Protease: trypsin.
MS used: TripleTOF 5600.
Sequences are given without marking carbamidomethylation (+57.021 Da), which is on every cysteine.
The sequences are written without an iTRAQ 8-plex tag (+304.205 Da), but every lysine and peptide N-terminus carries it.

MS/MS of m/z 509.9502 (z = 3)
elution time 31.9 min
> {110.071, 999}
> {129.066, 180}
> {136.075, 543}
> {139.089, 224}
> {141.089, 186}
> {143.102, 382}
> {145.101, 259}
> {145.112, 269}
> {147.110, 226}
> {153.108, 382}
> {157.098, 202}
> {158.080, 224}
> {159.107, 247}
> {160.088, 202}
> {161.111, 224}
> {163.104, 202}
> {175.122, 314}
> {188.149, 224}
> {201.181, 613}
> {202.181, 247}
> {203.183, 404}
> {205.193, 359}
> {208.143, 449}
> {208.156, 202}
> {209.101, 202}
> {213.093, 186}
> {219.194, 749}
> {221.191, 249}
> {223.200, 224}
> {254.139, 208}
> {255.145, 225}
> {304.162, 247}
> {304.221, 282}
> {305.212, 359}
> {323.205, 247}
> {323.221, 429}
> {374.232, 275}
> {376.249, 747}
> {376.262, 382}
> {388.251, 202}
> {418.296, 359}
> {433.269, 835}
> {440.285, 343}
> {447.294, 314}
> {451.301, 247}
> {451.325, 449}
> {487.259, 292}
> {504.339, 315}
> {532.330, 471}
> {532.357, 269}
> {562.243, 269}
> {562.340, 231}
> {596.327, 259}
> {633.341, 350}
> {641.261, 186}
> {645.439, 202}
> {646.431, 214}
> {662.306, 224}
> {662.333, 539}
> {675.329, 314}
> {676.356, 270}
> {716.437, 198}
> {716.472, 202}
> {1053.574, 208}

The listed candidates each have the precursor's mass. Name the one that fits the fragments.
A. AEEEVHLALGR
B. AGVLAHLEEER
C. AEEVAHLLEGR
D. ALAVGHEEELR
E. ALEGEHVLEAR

Candidate B. The number of matched b and y ions is 2 for A, 8 for B, 2 for C, 4 for D and 2 for E.

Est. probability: 0.99
Fragment matches:
| m/z | ion |
|---|---|
| 110.071 | Imm-H |
| 175.122 | y1 |
| 304.162 | y2 |
| 305.212 | cleaved tag |
| 376.249 | b1 |
| 433.269 | b2 |
| 504.339 | a3 |
| 532.330 | b3 |
| 562.243 | y4 |
| 675.329 | y5 |
| 716.472 | b5 |